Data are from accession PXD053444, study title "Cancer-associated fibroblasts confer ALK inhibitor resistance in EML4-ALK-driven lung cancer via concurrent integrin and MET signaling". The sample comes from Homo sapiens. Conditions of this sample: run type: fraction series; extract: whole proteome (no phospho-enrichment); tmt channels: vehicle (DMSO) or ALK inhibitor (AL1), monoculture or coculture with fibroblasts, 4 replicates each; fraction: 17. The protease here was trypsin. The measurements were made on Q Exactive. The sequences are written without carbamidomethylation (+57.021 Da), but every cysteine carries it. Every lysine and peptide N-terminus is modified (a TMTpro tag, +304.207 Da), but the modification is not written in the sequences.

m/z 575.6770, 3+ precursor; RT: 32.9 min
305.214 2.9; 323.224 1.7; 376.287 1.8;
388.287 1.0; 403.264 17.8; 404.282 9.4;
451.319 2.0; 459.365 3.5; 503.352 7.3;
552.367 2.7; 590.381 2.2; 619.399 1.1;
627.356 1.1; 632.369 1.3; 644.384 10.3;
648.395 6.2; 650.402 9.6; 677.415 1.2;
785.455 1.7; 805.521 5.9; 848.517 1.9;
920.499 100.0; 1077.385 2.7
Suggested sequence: VVSSQDPRTK, 0.99
Mods: only the fixed ones; Formula: C62[13C]14H131N17[15N]4O23; Share of listed intensity explained: 78%; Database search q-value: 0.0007; Source protein: 28S rRNA (uridine-N(3))-methyltransferase (SPOUT1, Q5T280); Protein's organism: Homo sapiens; Observed mass: 1724.009 Da; Stretches of unproven order: Q5-D6, P7-R8
Marked peaks: 305.214 -> tag ion, 376.287 -> a1, 403.264 -> y4^2, 404.282 -> b1, 451.319 -> y1, 503.352 -> b2, 552.367 -> y2, 590.381 -> b3, 677.415 -> b4, 805.521 -> y4, 920.499 -> b6